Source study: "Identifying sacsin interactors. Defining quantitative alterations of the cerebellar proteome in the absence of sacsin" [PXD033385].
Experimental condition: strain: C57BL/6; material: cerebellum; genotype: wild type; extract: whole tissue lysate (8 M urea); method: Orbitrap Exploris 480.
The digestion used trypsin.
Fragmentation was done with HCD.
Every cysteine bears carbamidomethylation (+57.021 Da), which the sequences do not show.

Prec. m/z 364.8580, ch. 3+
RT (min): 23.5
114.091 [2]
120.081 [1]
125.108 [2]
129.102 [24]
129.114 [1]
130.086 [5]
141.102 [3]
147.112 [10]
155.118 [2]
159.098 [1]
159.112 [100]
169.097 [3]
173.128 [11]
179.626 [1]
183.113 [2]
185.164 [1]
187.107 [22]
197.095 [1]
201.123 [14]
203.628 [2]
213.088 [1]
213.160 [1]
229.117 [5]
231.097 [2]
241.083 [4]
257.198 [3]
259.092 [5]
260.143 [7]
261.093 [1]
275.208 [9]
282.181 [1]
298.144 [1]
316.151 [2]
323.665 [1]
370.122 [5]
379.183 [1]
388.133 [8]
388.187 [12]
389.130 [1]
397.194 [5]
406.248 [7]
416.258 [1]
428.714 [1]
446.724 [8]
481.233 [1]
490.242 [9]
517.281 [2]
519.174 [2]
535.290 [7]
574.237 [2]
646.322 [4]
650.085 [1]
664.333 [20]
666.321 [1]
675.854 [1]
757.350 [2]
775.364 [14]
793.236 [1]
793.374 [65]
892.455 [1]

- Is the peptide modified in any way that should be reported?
  None to report.

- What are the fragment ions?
  147.112  y(1)
275.208  y(2)
406.248  y(3)
203.628  y(3)^2
535.290  y(4)
664.333  y(5)
793.374  y(6)
397.194  y(6)^2
446.724  y(7)^2
490.242  y(8)^2
201.123  b(2)
129.102  y(1)-18
130.086  y(1)-17
257.198  y(2)-18
517.281  y(4)-18
646.322  y(5)-18
323.665  y(5)-18^2
775.364  y(6)-18
388.187  y(6)-18^2
481.233  y(8)-18^2
183.113  b(2)-18
282.181  b(3)-18
173.128  a(2)
159.112  int SV-28
169.097  int SV-18
187.107  int SV
229.117  int VE
231.097  int EE-28
241.083  int EE-18
259.092  int EE
260.143  int MK
316.151  int SVE
370.122  int EEE-18
388.133  int EEE
519.174  int EEEM

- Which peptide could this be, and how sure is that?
  LSVEEEMKK [confident]

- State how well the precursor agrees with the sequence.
  With a calculated m/z of 364.8584, the error comes to -1.0 ppm.